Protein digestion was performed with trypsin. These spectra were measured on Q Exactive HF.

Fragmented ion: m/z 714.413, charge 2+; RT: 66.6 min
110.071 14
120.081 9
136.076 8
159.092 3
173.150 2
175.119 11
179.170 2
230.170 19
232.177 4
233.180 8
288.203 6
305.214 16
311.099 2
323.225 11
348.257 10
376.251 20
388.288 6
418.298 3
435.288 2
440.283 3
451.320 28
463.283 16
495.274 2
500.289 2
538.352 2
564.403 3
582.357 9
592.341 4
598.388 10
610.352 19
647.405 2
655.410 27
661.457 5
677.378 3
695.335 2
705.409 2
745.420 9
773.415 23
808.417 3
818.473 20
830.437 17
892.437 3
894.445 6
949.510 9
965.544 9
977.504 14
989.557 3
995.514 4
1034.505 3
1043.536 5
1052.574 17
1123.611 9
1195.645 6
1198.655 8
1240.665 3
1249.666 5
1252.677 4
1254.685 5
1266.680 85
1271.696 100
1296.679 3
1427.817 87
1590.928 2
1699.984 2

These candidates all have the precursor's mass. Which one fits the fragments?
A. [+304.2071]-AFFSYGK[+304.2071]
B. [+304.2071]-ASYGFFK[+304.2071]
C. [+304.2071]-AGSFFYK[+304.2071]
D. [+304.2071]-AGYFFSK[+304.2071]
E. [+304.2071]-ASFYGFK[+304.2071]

Answer: E, [+304.2071]-ASFYGFK[+304.2071]. Looking at matched b and y ions, we get 4 for A, 8 for B, 4 for C, 5 for D and 12 for E.

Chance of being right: 0.99
Ions assigned: 120.081 [F immonium], 136.076 [Y immonium], 305.214 [whole tag], 348.257 [a1], 376.251 [b1], 435.288 [a2], 451.320 [y1], 463.283 [b2], 582.357 [a3], 592.341 [b3-18], 598.388 [y2], 610.352 [b3], 655.410 [y3], 705.409 [prec-18(2+)], 745.420 [a4], 773.415 [b4], 818.473 [y4], 830.437 [b5], 949.510 [a6], 965.544 [y5], 977.504 [b6], 1052.574 [y6], 1427.817 [prec]